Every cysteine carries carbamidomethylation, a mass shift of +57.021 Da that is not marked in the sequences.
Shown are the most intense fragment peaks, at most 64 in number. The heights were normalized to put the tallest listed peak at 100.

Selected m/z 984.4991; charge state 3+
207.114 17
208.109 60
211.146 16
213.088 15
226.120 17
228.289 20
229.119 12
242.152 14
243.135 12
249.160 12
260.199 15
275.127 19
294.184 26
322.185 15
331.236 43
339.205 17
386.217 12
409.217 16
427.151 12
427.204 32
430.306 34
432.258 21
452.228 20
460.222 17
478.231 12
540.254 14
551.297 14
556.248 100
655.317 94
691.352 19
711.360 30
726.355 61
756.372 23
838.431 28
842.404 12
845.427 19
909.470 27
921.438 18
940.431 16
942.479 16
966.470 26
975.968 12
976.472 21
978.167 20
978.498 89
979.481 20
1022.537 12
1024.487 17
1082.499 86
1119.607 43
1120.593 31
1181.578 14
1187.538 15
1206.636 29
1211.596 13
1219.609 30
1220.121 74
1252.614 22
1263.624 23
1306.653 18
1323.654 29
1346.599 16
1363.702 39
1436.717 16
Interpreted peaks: 386.217 = y3 | 691.352 = y6 | 838.431 = y7 | 909.470 = y8 | 1022.537 = y9 | 1119.607 = y10 | 1206.636 = y11 | 1220.121 = y22 2+ | 1263.624 = y23 2+ | 1363.702 = y25 2+ | 226.120 = b2 | 339.205 = b3 | 551.297 = y10-H2O 2+ | 208.109 = b2-H2O | 409.217 = b4-NH3 | 1211.596 = b11-NH3 | 1323.654 = b25-NH3 2+ | 978.498 = p-H2O 3+
First choice: QPISSPAMYRPSLN(deam)AMSPLAFSAFPNR
Reliability: about even
Competing matches: QPISSPAMYRPSLNAMSPLAFSAFPNR isolated at M+1 (less likely)
Precursor neutral mass: 2950.475 Da

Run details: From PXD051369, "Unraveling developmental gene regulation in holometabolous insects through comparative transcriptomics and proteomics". The sample material stems from Bombyx mori. Sample details: material: whole animal; time: egg, freshly laid (white); stage: egg. The digest was prepared with trypsin. The spectra come from Orbitrap Exploris 480, and fragmentation was by HCD.